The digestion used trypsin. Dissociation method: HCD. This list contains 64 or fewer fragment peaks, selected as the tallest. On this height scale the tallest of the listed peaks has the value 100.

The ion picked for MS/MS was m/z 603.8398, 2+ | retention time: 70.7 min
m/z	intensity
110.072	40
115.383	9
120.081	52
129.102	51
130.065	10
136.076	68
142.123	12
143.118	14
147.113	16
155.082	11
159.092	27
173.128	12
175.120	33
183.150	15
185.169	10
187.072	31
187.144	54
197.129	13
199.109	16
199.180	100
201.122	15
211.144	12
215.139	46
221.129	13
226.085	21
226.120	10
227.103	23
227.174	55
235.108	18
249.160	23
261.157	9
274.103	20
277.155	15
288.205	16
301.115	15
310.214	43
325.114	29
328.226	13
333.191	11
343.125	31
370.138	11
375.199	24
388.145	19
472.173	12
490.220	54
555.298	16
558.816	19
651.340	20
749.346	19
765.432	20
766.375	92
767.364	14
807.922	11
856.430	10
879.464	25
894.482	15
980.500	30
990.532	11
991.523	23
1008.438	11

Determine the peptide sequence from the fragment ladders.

The precursor m/z of 603.8398 at charge 2+ translates to a neutral mass of 1205.665 Da.

y series, read from the C-terminus, beginning at water plus a proton (19.018):
y1 147.113: +128.095 = K
y2 261.157: +114.044 = N
y3 375.199: +114.042 = N
y4 490.220: +115.021 = D
y6 766.375: +276.155 = a gap consistent with L/I + Y
y7 879.464: +113.089 = L/I
y8 980.500: +101.036 = T
What remains between the final y ion and the whole peptide (MH+)? 226.17 = a mass that would fit L/I + L/I

From a start of one proton (1.007), the b ions read from the N-terminal end:
b2 227.174: +226.167 = a mass that would fit L/I + L/I
b3 328.226: +101.052 = T

What the steps support is [226.167]TL[276.155]DNNK; they leave the rest open. Each L may be isoleucine.

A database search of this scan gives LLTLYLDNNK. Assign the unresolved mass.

LL accounts for the 226.167 gap (calc. 226.168).
YL accounts for the 276.155 gap (calc. 276.147).
Its calculated mass is 1205.666 Da, and the precursor gives 1205.665.

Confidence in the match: high
Annotated peaks:
199.18  a(2)
766.38  y(6)
136.08  Y immonium
227.17  b(2)
490.22  y(4)
129.10  y(1)-H2O
310.21  b(3)-H2O
980.50  y(8)
879.46  y(7)
375.20  y(3)
749.35  y(6)-NH3
147.11  y(1)
328.23  b(3)
261.16  y(2)